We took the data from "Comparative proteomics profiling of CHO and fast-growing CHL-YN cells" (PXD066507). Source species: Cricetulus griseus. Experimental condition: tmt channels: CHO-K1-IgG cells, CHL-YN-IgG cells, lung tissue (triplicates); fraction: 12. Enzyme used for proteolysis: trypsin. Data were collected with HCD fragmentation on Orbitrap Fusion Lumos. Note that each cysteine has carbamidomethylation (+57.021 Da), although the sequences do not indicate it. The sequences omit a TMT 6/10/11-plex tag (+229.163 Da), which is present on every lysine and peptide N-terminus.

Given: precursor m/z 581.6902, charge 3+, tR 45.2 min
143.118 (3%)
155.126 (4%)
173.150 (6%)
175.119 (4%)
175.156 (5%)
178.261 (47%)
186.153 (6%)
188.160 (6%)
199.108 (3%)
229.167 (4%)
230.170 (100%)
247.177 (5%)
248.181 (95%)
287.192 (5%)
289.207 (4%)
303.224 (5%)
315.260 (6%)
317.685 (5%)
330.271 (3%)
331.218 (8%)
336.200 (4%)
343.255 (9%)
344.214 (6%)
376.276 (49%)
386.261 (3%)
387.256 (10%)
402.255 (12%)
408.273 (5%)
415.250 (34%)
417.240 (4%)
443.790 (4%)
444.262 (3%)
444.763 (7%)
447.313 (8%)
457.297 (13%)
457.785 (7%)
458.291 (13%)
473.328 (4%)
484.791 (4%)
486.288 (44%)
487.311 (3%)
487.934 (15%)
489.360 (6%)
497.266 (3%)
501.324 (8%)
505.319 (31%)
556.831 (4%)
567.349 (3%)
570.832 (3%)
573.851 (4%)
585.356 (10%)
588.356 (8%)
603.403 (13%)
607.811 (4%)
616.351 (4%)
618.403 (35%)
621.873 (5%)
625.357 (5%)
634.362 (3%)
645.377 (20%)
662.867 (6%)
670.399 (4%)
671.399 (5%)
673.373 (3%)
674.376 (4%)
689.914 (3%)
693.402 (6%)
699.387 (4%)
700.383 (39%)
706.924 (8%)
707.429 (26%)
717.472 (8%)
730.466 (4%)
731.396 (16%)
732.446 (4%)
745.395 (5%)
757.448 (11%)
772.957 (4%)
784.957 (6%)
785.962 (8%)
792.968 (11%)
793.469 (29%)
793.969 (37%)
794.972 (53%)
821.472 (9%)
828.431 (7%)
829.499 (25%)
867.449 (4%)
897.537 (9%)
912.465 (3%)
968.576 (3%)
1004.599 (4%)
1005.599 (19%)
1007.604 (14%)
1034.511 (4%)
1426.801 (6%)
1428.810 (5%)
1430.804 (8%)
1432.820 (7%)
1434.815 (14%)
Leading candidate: TAVSGIRPENLK (99%)
Mods: only the fixed ones | Calculated mass: 1742.0456 Da | Matched intensity: 28% | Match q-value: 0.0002 | Observed mass: 1742.049 Da
Peak labels:
ion	m/z
tag ion	230.170
a_1	303.224
b_1	331.218
y_1	376.276
b_2	402.255
y_5++	415.250
b_7++	457.785
a_3	473.328
y_6-NH3++	484.791
y_2	489.360
b_3	501.324
b_9++	570.832
b_4	588.356
y_3	603.403
y_9++	621.873
b_5	645.377
y_11++	706.924
y_4	732.446
y_5	829.499
b_7-NH3	897.537
y_6-NH3	968.576